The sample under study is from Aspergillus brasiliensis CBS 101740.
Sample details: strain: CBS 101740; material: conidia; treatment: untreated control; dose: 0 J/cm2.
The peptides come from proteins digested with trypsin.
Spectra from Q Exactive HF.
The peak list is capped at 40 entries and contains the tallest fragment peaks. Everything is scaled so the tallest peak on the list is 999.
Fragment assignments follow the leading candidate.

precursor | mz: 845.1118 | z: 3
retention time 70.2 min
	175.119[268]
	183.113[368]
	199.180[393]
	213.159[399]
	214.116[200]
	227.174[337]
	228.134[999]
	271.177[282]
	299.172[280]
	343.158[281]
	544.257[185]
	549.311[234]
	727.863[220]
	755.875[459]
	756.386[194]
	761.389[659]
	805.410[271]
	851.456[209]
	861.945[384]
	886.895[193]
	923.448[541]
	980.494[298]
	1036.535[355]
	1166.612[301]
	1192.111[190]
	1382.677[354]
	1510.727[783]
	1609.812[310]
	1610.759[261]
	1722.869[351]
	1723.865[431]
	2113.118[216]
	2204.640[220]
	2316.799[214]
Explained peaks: 851.456 y7+ | 980.494 y8+ | 1166.612 y10+ | 1382.677 y12+ | 1510.727 y14+ | 755.875 y14++ | 1609.812 y15+ | 805.410 y15++ | 1722.869 y16+ | 861.945 y16++ | 228.134 b3+ | 299.172 b4+ | 271.177 a4+ | 213.159 internal LV | 214.116 internal AAA | 343.158 internal NDL | 1723.865 y16+ 13C
Possible sequences:
1. GVAAANDLVLVGASESVEIYKDGQK, 90%
Formula: C110H181N29O39; Calculated monoisotopic mass: 2532.3071 Da; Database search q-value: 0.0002; Protein match: Integral membrane bound transporter domain-containing protein (ASPBRDRAFT_117004, A0A1L9UUZ8); Location: 395-419; Neutral mass: 2532.314 Da; Order not shown by the fragments: G1-A3, A5-V9, G12-A13, S14-E15, S16-V17, I19-K25